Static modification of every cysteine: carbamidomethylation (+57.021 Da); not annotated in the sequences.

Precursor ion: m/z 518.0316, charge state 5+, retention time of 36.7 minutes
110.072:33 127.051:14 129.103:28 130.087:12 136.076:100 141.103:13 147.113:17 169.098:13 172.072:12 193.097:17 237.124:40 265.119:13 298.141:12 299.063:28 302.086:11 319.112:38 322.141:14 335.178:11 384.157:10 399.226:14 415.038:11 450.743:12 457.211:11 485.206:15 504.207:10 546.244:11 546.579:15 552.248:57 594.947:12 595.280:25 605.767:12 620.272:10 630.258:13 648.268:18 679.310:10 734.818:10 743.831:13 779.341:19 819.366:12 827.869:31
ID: TYGYYLGNPAEFHDSSDHHTFK (99%)
Formula: C118H156N30O37 | Theoretical neutral mass: 2585.1248 Da | Precursor mass error: -1.2 ppm | Bond coverage: 9 of 21 | From protein: Reticulocalbin-1 (RCN1, Q15293) | Taxon: Homo sapiens
Marked peaks: 147.113 y1 | 335.178 y5²⁺ | 605.767 y10²⁺ | 779.341 y13²⁺ | 827.869 y14²⁺ | 552.248 y14³⁺ | 265.119 b2 | 322.141 b3 | 485.206 b4 | 648.268 b5 | 129.103 y1-H2O | 130.087 y1-NH3 | 734.818 y12-H2O²⁺ | 630.258 b5-H2O | 237.124 a2 | 457.211 a4 | 620.272 a5 | 141.103 internal PA-CO | 169.098 internal PA | 172.072 internal GN | 298.141 internal PAE | 384.157 internal YGY | 110.072 imm H | 136.076 imm Y

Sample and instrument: Organism: Homo sapiens. Method used for fragmentation: HCD.